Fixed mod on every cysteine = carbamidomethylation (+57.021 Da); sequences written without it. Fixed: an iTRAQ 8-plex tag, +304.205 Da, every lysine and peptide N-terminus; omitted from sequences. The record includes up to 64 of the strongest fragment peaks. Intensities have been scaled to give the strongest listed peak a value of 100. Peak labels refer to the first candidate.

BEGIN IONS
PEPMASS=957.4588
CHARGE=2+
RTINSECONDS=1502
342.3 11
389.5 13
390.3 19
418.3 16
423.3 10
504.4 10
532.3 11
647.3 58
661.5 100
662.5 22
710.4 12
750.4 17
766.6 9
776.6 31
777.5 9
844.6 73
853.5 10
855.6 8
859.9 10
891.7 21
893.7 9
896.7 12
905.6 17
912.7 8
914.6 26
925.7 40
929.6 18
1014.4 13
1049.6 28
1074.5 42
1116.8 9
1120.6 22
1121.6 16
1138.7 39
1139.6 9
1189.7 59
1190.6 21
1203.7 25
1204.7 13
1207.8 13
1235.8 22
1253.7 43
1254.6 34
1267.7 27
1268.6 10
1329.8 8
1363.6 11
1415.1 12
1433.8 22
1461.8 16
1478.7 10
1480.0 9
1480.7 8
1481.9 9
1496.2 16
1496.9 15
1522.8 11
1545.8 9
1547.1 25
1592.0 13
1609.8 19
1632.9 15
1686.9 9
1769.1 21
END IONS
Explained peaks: 390.3 y3, 661.5 y6, 776.6 y7, 891.7 y8, 1049.6 y10, 1120.6 y11, 1267.7 y12, 1496.9 y14, 418.3 b1, 647.3 b3, 1138.7 b8, 1253.7 b9, 1235.8 b9-H2O, 504.4 a2, 766.6 a4, 662.5 y6 iso1, 1139.6 b8 iso1, 1254.6 b9 iso1, 1268.6 y12 iso1
Leading candidate: LNDM[Oxidation]ASADDGTLQSR
How sure: near certain
Alternative assignments: none
Monoisotopic mass: 1912.9103 Da
Error: -3.8 ppm
Matched intensity: 41%
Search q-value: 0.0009

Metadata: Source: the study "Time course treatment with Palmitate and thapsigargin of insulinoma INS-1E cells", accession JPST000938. The analysed material came from Rattus rattus. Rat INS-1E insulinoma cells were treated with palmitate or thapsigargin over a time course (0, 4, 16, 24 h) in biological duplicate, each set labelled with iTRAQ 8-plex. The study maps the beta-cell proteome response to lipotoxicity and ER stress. The enzyme used for digestion was trypsin. Recorded with CID fragmentation (instrument: LTQ Orbitrap Velos). Fragment tolerance: 0.5 m/z.